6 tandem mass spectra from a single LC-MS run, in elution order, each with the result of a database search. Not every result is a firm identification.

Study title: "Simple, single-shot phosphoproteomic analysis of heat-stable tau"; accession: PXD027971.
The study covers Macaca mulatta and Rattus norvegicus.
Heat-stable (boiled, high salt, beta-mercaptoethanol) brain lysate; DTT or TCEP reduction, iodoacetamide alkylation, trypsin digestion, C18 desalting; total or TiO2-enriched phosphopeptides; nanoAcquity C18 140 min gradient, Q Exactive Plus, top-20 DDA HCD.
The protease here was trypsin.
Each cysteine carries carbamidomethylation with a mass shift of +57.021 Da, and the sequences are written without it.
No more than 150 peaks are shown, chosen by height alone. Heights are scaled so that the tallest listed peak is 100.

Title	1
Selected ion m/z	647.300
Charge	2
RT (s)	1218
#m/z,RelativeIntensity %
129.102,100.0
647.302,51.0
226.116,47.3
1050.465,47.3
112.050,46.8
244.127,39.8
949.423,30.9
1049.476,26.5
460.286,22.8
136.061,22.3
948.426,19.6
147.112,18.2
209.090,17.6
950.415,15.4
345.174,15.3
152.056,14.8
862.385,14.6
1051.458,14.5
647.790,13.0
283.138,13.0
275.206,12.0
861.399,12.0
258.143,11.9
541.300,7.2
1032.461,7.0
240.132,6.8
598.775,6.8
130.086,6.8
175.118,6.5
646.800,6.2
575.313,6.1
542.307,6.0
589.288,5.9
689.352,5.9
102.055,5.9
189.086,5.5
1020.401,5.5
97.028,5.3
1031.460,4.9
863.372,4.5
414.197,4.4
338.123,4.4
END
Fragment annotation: y1-H2O at 129.102 | prec++ 13C at 647.302 | b2-H2O at 226.116 | b2 at 244.127 | y9 13C at 949.423 | y10 at 1049.476 | y4 at 460.286 | y9 at 948.426 | y1 at 147.112 | b3 at 345.174 | y2 at 275.206 | y8 at 861.399 | y10-NH3 at 1032.461 | y1-NH3 at 130.086 | prec++ at 646.800 | y5 at 575.313 | y11++ at 589.288 | y6 at 689.352 | y10-H2O at 1031.460 | b4-H2O at 414.197
Proposed peptide: DKTSGDNDGQKK picked at isotope +1
Confidence: 55%
Other possibilities: DKTSGDN[+0.9840]DGQKK, probability 25%; something else, probability 20%

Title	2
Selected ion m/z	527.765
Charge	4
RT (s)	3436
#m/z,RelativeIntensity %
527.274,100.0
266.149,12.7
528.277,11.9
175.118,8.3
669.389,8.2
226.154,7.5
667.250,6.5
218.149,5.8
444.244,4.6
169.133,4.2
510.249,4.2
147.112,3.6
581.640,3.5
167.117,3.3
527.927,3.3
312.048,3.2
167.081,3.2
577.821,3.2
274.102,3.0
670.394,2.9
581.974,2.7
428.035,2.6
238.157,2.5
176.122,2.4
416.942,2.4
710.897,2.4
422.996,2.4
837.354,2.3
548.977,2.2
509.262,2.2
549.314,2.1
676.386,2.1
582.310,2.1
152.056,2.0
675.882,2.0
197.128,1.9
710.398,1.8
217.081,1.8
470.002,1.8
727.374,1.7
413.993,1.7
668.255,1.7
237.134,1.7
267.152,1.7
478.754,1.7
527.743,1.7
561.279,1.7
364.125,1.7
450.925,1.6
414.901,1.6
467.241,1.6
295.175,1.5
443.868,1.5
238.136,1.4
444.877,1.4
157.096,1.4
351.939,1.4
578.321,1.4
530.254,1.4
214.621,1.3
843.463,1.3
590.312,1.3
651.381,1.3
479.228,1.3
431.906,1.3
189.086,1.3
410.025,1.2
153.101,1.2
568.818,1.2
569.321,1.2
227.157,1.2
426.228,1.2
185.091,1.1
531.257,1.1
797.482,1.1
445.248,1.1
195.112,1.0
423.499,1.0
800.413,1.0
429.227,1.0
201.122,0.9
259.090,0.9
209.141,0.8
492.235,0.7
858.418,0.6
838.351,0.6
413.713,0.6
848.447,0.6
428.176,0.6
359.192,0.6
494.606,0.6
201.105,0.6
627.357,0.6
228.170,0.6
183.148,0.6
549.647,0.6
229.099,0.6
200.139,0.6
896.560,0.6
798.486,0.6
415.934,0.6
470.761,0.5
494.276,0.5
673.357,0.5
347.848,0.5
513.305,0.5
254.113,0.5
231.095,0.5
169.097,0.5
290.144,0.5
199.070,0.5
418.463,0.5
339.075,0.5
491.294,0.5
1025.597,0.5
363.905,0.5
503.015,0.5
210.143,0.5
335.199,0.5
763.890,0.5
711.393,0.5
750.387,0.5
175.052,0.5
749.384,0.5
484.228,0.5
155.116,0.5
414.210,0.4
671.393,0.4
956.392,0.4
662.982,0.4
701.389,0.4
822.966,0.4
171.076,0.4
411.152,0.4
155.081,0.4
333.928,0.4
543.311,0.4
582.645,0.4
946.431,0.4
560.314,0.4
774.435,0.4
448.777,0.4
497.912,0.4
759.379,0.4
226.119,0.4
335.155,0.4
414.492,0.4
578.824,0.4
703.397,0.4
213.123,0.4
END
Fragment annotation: b3-H3PO4 at 266.149 | y6 at 669.389 | y2 at 218.149 | y4 at 444.244 | y1 at 147.112 | y15+++ at 581.640 | b2-H3PO4 at 167.081 | y10++ at 577.821 | y6 13C at 670.394 | y15+++ 13C at 581.974 | y13-H3PO4++ 13C at 710.897 | y12++ 13C at 676.386 | y15+++ 13C2 at 582.310 | y12++ at 675.882 | y13-H3PO4++ at 710.398 | b3-H3PO4 13C at 267.152 | b3 at 364.125 | y12+++ at 450.925 | y10++ 13C at 578.321 | y6-H2O at 651.381 | y10-H2O++ at 568.818 | y10-H2O++ 13C at 569.321 | y4-H2O at 426.228 | y7 at 797.482 | y4 13C at 445.248 | y2-NH3 at 201.122 | b9-H3PO4++ at 492.235 | y11++ at 627.357 | y2-H2O at 200.139 | y8 at 896.560 | y7 13C at 798.486 | y9++ at 513.305 | b5-H3PO4 at 491.294 | y9 at 1025.597 | y6++ at 335.199 | y13-H3PO4++ 13C2 at 711.393 | y6 13C2 at 671.393 | y15-H3PO4++ at 822.966 | y15+++ 13C3 at 582.645 | y14-H3PO4++ at 774.435 | y8++ at 448.777 | y13++ at 759.379 | y10++ 13C2 at 578.824
Proposed peptide: S[+79.9663]PVPKS[+79.9663]PVEEVKPKPEAK picked at isotope +2
Confidence: 99%
Other possibilities: none close
Chemical formula: C88H150N22O33P2; From protein: Neurofilament medium polypeptide (Nefm, P12839); Order not fixed by the main ion series: S1-V3, P4-K5, P13-K14, P15-E16

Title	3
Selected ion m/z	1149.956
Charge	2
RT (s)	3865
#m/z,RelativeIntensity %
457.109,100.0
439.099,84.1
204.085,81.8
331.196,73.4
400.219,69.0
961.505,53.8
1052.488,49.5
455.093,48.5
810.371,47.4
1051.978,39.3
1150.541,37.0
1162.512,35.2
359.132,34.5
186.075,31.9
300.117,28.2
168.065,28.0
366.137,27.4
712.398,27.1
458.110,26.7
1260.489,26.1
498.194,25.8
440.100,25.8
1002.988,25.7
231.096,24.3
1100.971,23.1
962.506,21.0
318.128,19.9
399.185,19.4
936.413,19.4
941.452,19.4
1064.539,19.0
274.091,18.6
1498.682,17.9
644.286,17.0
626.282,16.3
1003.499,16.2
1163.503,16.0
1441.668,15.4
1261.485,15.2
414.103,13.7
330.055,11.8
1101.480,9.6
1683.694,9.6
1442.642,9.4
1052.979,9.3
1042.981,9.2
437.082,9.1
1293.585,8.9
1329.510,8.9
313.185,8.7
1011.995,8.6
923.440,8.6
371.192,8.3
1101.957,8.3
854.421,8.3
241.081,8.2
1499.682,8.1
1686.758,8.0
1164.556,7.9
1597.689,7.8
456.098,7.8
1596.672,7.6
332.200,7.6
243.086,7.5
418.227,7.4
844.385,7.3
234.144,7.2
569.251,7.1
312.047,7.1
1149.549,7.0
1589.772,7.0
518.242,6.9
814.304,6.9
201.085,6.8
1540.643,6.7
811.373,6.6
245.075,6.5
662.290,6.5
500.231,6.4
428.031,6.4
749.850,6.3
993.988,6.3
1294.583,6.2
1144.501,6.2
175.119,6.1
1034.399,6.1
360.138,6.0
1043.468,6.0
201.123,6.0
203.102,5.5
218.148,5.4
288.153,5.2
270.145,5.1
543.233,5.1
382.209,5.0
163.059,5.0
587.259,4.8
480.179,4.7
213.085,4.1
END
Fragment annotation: y3 at 331.196 | y4-H3PO4 at 400.219 | y7 at 810.371 | y11-H3PO4 at 1162.512 | b3-H2O at 300.117 | y7-H3PO4 at 712.398 | y11 at 1260.489 | y4 at 498.194 | b2 at 231.096 | prec-H3PO4++ at 1100.971 | b3 at 318.128 | b4-H2O at 399.185 | y9-H3PO4 at 936.413 | b10-H3PO4 at 941.452 | b7-H2O at 644.286 | y5 at 626.282 | y11 13C at 1261.485 | prec-H3PO4++ 13C at 1101.480 | y16-H3PO4 at 1683.694 | y12-H3PO4 at 1329.510 | y3-H2O at 313.185 | b9-H2O at 854.421 | y15-H3PO4 at 1596.672 | y3 13C at 332.200 | y2 at 234.144 | b5 at 518.242 | y7 13C at 811.373 | b7 at 662.290 | b5-H2O at 500.231 | y9 at 1034.399 | a2 at 203.102 | internal SVT at 288.153 | internal SVT-H2O at 270.145 | b6-H2O at 587.259 | y4-H2O at 480.179 | b2-H2O at 213.085
Proposed peptide: TESVTSGPLS[+79.9663]PEGS[+79.9663]PSKS[+79.9663]PSK
Confidence: 98%
Other possibilities: none close
Chemical formula: C86H146N23O44P3; From protein: Beta-adducin (Add2, Q05764); Order not fixed by the main ion series: T1-E2, V4-T5, S6-G7, P8-S10, P11-E12, G13-S14, P15-S16, S20-K21

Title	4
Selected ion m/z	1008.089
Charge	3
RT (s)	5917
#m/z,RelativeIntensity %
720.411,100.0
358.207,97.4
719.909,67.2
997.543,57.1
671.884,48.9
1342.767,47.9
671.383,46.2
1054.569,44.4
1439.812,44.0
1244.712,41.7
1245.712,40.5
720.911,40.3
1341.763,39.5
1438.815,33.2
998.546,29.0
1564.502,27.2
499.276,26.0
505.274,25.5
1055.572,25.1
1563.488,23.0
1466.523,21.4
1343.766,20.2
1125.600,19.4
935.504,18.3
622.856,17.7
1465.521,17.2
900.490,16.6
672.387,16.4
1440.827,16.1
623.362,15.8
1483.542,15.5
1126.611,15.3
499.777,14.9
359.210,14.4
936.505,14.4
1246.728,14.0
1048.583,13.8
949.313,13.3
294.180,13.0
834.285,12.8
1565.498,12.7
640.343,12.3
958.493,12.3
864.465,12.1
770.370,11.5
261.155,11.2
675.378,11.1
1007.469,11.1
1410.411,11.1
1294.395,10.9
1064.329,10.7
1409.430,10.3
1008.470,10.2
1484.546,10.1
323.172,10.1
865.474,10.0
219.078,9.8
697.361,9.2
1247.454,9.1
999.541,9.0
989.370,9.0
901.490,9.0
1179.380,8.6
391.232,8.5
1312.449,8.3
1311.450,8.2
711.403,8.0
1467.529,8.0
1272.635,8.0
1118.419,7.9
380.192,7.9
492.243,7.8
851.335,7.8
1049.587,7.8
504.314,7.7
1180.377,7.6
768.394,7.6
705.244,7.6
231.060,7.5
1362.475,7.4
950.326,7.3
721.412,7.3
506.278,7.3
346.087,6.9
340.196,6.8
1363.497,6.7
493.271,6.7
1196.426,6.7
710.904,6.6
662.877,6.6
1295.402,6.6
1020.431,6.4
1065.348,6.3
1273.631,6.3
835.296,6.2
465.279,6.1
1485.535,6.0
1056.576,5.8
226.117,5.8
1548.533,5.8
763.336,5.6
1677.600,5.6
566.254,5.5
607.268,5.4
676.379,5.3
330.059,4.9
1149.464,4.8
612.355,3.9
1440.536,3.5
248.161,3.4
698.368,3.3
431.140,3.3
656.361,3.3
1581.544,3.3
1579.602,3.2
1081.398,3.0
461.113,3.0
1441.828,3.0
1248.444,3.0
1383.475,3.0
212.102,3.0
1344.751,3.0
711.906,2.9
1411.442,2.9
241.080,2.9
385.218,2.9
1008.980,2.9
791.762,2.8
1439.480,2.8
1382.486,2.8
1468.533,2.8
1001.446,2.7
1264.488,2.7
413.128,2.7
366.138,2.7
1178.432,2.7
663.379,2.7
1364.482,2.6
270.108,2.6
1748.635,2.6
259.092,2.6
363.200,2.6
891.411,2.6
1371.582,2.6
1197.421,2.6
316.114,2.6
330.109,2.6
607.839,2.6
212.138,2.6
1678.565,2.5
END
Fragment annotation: y4 at 358.207 | y10 at 997.543 | y11 at 1054.569 | y10 13C at 998.546 | y10++ at 499.276 | y5 at 505.274 | y11 13C at 1055.572 | y12 at 1125.600 | y9 at 900.490 | y12 13C at 1126.611 | y10++ 13C at 499.777 | y4 13C at 359.210 | internal PPQGLF at 640.343 | y3 at 261.155 | y7 at 675.378 | internal PPQ at 323.172 | b10 at 1247.454 | y10 13C2 at 999.541 | b8 at 989.370 | y9 13C at 901.490 | y13 at 1272.635 | b9 at 1118.419 | internal LEH at 380.192 | b11 at 1362.475 | y5 13C at 506.278 | y4-H2O at 340.196 | b9-H3PO4 at 1020.431 | y13 13C at 1273.631 | y11 13C2 at 1056.576 | internal AGP at 226.117 | b13 at 1548.533 | b7-H3PO4 at 763.336 | b14 at 1677.600 | b5 at 566.254 | y7 13C at 676.379 | internal EEDG at 431.140 | b14-H3PO4 at 1579.602 | internal PGG at 212.102 | b15 at 1748.635 | internal GEE at 316.114
Proposed peptide: GELEHS[+79.9663]QQEEDGEEAM[+15.9949]AGPPQGLFPGGK picked at isotope +2
Confidence: 99%
Other possibilities: none close
Chemical formula: C123H187N34O51PS; From protein: Chromogranin-A (Chga, P10354); Order not fixed by the main ion series: G1-H5, S6-Q8, G12-E13, P20-Q21, G22-L23, G26-K28

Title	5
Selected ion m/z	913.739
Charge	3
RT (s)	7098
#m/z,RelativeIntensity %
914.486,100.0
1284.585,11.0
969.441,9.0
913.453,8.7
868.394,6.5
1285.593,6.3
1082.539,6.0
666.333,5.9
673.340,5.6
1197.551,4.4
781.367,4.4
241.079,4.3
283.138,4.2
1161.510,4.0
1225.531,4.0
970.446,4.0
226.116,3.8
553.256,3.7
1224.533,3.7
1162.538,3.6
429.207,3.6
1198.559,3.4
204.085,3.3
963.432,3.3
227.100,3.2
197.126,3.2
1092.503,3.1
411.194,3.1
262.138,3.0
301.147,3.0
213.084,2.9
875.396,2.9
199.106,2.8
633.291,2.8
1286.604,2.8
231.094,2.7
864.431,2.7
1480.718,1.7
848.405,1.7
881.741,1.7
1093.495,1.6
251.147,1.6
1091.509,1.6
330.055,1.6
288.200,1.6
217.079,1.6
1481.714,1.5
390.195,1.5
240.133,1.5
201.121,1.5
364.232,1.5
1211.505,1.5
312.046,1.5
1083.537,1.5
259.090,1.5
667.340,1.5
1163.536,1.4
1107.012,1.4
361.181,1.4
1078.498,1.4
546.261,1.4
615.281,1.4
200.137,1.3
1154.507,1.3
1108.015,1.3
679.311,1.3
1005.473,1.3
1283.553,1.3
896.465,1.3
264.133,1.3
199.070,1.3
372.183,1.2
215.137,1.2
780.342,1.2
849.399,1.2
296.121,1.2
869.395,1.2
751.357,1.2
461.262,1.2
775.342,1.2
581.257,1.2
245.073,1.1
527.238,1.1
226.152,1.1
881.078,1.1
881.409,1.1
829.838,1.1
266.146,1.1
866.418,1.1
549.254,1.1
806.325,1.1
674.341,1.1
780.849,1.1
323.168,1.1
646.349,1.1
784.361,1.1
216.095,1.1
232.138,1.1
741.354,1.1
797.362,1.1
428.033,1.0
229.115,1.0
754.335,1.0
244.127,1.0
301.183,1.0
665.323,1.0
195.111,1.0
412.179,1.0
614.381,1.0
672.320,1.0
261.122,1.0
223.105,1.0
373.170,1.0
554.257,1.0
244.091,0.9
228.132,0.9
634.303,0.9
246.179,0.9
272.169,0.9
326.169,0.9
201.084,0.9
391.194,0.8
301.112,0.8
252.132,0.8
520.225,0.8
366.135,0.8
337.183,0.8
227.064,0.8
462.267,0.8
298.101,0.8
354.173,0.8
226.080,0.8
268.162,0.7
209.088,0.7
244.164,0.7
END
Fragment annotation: y11 at 1284.585 | y8 at 969.441 | y7 at 868.394 | y11 13C at 1285.593 | y9 at 1082.539 | y5 at 666.333 | y10 at 1197.551 | y6 at 781.367 | b3-H2O at 283.138 | b11-H3PO4 at 1161.510 | y8 13C at 970.446 | y4 at 553.256 | b4 at 429.207 | y10 13C at 1198.559 | b9 at 963.432 | internal PV at 197.126 | b10 at 1092.503 | b4-H2O at 411.194 | y2 at 262.138 | b3 at 301.147 | y23+++ at 875.396 | b6 at 633.291 | y11 13C2 at 1286.604 | y13 at 1480.718 | prec-H3PO4+++ 13C2 at 881.741 | y13 13C at 1481.714 | y3 at 390.195 | internal DL-CO at 201.121 | y21-NH3++ at 1211.505 | y9 13C at 1083.537 | y5 13C at 667.340 | y20-H3PO4++ at 1107.012 | y19-H3PO4++ at 1078.498 | b6-H2O at 615.281 | b13-H3PO4++ at 679.311 | y3-H2O at 372.183 | internal LT at 215.137 | b15-H3PO4++ at 780.342 | y7 13C at 869.395 | b11-H3PO4++ at 581.257 | prec-H3PO4+++ at 881.078 | prec-H3PO4+++ 13C at 881.409 | b15-H3PO4++ 13C at 780.849 | internal QD-CO at 216.095 | internal DL at 229.115 | y2-H2O at 244.127 | b4-NH3 at 412.179 | y3-NH3 at 373.170 | y4 13C at 554.257 | internal QD at 244.091
Proposed peptide: N[+0.9840]GKQGFSDKES[+79.9663]PVSDLTSDLYQDK
Confidence: 90%
Other possibilities: none close
Chemical formula: C113H176N29O48P; From protein: Microtubule-associated protein 1B (Map1b, P15205); Order not fixed by the main ion series: G2-K3, G5-F6, S7-K9, P12-V13, D23-K24

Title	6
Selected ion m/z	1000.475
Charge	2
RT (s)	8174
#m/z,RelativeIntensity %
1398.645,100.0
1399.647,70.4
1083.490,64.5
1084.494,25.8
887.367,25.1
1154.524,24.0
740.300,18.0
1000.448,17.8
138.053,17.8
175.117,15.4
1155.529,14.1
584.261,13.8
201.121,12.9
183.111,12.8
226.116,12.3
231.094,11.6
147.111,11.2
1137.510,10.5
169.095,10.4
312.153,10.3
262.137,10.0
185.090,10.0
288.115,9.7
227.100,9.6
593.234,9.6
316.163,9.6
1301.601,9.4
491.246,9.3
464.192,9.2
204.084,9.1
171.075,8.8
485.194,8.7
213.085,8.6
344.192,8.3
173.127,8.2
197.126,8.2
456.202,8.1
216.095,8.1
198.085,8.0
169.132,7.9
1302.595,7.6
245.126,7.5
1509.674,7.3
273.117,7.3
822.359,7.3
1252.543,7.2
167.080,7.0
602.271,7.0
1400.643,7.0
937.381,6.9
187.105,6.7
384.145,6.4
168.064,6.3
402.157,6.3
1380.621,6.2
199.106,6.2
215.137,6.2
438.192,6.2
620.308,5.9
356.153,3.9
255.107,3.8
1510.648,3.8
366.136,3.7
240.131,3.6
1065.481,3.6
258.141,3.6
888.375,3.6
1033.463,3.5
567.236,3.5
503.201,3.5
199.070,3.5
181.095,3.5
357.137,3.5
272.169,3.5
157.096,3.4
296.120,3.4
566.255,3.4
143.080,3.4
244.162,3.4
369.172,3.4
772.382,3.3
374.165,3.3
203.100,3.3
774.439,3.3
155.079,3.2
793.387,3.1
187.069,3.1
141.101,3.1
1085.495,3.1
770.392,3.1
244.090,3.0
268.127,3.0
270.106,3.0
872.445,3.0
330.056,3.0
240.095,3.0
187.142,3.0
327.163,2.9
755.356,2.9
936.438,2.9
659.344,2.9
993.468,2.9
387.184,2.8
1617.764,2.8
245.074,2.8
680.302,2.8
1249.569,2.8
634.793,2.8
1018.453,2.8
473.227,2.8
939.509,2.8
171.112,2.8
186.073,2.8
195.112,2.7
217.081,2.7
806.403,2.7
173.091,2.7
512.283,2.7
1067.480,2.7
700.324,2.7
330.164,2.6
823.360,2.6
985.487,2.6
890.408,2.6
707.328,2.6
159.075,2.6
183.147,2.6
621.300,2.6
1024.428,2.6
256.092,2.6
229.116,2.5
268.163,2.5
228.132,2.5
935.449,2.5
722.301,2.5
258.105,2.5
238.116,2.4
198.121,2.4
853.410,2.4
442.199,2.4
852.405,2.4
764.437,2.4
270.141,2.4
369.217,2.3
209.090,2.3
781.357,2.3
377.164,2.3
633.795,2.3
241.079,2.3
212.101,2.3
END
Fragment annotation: y12 at 1398.645 | y12 13C at 1399.647 | y9 at 1083.490 | y9 13C at 1084.494 | y7 at 887.367 | y10 at 1154.524 | y6 at 740.300 | y10 13C at 1155.529 | b6-H2O at 584.261 | b2 at 201.121 | b2-H2O at 183.111 | internal QP at 226.116 | internal TE at 231.094 | y1 at 147.111 | internal AP at 169.095 | b3-H2O at 312.153 | y2 at 262.137 | internal TEG at 288.115 | y5 at 593.234 | internal PFA at 316.163 | y11 at 1301.601 | y4 at 464.192 | internal TE-H2O at 213.085 | internal PVF at 344.192 | a2 at 173.127 | internal PV at 197.126 | b5-H2O at 456.202 | internal SQ at 216.095 | internal SQ-H2O at 198.085 | internal PV-CO at 169.132 | y11 13C at 1302.595 | internal PF at 245.126 | y13-NH3 at 1509.674 | internal GSQ at 273.117 | b6 at 602.271 | y12 13C2 at 1400.643 | internal EGSQ at 402.157 | y12-H2O at 1380.621 | internal GSQ-H2O at 255.107 | y9-H2O at 1065.481 | y7 13C at 888.375 | internal Q[+0.9840]S-H2O at 199.070 | b4-H2O at 369.172 | internal TE-CO at 203.100 | internal EG at 187.069 | internal AP-CO at 141.101 | y9 13C2 at 1085.495 | internal TEG-H2O at 270.106 | internal PFAPVF at 659.344 | b4 at 387.184 | internal Q[+0.9840]S at 217.081 | internal PFAPV at 512.283 | b3 at 330.164 | internal PVFFQ[+0.9840]S at 707.328 | internal EG-CO at 159.075 | internal APV at 268.163 | internal QP-CO at 198.121 | y3 at 377.164
Proposed peptide: VTEGSQPFAPVFFQ[+0.9840]SDDK
Confidence: 99%
Other possibilities: none close
Chemical formula: C91H130N20O31; From protein: Microtubule-associated protein 2 (Map2, P15146); Order not fixed by the main ion series: V1-T2, S5-Q6, P10-V11